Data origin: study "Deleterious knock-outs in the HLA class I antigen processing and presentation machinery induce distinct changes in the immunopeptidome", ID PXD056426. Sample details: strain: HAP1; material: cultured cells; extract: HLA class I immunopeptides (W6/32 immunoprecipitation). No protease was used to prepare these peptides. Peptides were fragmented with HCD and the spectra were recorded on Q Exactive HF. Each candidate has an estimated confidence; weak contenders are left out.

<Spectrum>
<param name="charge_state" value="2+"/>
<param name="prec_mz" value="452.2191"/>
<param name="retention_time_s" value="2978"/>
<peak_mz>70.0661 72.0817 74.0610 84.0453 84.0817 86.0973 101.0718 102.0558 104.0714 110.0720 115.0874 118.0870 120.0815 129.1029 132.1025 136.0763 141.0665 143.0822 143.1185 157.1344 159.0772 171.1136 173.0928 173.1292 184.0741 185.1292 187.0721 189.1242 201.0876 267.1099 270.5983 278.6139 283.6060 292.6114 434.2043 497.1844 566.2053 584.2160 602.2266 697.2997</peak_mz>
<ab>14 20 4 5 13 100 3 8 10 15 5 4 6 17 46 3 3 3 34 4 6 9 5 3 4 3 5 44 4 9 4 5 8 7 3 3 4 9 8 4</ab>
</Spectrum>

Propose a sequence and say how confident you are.
#1 HEM(+15.99)TSIGL (prob. 99%)

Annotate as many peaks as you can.
L/I immonium 86.0973; y1+ 132.1025; y2+ 189.1242; H immonium 110.0720; b5-H2O+ 584.2160; b2+ 267.1099; y2-H2O+ 171.1136; b5+ 602.2266; E immonium 102.0558; b5-H2O++ 292.6114; E-H2O immonium 84.0453; T immonium 74.0610; b6-H2O+ 697.2997; b4-H2O+ 497.1844

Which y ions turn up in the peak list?
y1 and y2.